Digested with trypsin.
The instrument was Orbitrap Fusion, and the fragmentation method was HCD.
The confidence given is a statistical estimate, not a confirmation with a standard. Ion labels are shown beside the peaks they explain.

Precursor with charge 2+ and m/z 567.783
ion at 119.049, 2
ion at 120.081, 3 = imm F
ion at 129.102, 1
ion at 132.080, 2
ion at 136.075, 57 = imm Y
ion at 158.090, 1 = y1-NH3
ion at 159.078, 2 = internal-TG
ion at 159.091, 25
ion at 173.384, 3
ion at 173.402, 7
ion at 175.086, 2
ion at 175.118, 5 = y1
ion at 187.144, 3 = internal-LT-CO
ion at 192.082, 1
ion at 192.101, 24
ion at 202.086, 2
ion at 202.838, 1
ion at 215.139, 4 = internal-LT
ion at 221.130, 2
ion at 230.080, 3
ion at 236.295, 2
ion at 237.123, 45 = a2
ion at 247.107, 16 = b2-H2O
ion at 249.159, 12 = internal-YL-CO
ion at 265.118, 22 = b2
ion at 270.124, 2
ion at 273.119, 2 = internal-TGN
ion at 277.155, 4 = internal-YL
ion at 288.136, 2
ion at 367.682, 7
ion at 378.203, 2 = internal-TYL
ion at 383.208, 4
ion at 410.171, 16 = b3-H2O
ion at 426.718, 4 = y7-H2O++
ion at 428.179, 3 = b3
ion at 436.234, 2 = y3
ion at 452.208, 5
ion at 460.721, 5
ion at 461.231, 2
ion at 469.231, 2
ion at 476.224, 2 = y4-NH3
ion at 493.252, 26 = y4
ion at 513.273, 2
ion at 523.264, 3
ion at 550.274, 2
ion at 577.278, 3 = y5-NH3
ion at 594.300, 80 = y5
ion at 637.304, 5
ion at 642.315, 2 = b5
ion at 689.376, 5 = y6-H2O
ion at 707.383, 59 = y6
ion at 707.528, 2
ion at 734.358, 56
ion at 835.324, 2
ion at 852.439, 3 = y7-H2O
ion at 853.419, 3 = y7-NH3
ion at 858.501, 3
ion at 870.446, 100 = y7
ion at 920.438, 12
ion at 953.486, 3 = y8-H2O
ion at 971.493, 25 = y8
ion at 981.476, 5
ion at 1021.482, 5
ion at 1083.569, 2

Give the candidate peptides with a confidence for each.
- YTYLTGNFR (99%)

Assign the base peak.
You are looking at y7 at m/z 870.446, which corresponds to the last 7 residues (YLTGNFR), charge 1+.

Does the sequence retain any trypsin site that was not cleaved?
Count: 0.

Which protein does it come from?
Uncharacterized protein (FEAC_14030, A0A0D8FUW4), residues 39 to 47.

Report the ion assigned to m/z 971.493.
The ion observed at m/z 971.493 is y8. It represents the last 8 residues (TYLTGNFR), charge 1+.